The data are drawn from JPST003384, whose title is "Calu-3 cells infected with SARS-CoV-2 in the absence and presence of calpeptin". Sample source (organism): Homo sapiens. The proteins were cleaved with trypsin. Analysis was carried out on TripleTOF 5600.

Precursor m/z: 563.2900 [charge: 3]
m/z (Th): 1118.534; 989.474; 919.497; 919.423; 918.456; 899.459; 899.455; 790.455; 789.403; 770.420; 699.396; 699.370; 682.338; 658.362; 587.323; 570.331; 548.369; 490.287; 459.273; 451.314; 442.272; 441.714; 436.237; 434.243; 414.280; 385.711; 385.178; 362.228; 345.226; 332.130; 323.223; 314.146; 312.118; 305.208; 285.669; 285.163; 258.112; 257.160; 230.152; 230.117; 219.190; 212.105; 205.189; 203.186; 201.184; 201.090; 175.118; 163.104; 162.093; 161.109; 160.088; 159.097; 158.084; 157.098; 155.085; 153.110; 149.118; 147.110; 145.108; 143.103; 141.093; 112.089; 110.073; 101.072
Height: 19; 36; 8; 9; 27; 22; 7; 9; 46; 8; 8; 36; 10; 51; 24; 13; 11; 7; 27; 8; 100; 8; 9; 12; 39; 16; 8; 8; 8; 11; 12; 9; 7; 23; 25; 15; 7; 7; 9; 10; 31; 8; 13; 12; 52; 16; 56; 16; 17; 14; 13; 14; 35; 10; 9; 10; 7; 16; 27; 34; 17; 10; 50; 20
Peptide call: (itraq8)-HQEAEMAQNAVR
Conf.: 0.99
Other contenders: none close
Chemical formula: C62[13C]7H114N23[15N]O23S | Calculated mass: 1686.8415 Da | Precursor mass error: +4.0 ppm | Backbone bonds with an ion: 10 of 11 | Protein match: Catenin beta-1 (CTNNB1, P35222) | Residues: 475-486 | Organism: Homo sapiens | Observed mass: 1686.848 Da | Residues whose order the peaks leave open: A10-V11
Ions assigned: Q immonium at 101.072 | H immonium at 110.073 | R-NH3 immonium at 112.089 | y1+ at 175.118 | y2-NH3+ at 257.160 | b2++ at 285.669 | internal AQN at 314.146 | internal AEM at 332.130 | y3+ at 345.226 | b4++ at 385.711 | a1+ at 414.280 | b5-NH3++ at 441.714 | b1+ at 442.272 | y4+ at 459.273 | b2+ at 570.331 | y5+ at 587.323 | y6+ at 658.362 | b3-NH3+ at 682.338 | b3+ at 699.370 | b4+ at 770.420 | y7+ at 789.403 | b5+ at 899.455 | y8+ at 918.456 | y9+ at 989.474 | y10+ at 1118.534